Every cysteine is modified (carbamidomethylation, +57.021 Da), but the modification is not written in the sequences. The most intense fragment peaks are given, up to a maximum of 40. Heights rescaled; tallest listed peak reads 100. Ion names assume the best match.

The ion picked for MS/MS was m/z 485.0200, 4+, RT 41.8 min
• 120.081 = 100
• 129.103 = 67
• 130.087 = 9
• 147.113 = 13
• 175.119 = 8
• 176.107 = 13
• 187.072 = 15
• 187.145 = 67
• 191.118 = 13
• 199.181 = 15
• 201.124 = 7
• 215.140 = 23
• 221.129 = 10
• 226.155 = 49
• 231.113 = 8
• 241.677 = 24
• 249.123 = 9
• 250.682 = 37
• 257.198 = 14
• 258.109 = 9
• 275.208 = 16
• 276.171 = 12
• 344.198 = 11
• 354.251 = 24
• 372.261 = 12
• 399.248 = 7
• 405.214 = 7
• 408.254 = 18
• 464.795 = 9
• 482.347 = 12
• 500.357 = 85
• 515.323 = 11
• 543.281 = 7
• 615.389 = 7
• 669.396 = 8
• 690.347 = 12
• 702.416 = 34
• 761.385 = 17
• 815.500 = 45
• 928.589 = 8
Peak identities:
147.113 → y1 +K
275.208 → y2 +K
500.357 → y4 +PK
250.682 → y4++
615.389 → y5 +D
702.416 → y6 +S
815.500 → y7 +L
408.254 → y7++
928.589 → y8 +I
464.795 → y8++
515.323 → y9++ +T
276.171 → b2 +FK
405.214 → b3 +E
690.347 → b6 +VGE
761.385 → b7 +A
129.103 → y1-H2O
130.087 → y1-NH3
257.198 → y2-H2O
482.347 → y4-H2O
399.248 → y7-H2O++
187.072 → internal-GE
187.145 → internal-TI-CO
201.124 → internal-LS
215.140 → internal-TI
221.129 → internal-FT-CO
226.155 → internal-PK
231.113 → internal-FT-H2O
249.123 → internal-FT
258.109 → internal-GEA
354.251 → internal-PKK
120.081 → imm(F)
Putative IDs:
1) FKEVGEAFTILSDPKKK, 90%
PTMs: none | Error: -8.3 ppm | Share of listed intensity explained: 87% | Protein match: DnaJ homolog subfamily C member 7 (DNAJC7, Q99615) | Observed mass: 1936.051 Da

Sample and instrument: The sample was obtained from Homo sapiens. Digestion enzyme: trypsin. The fragmentation method was HCD.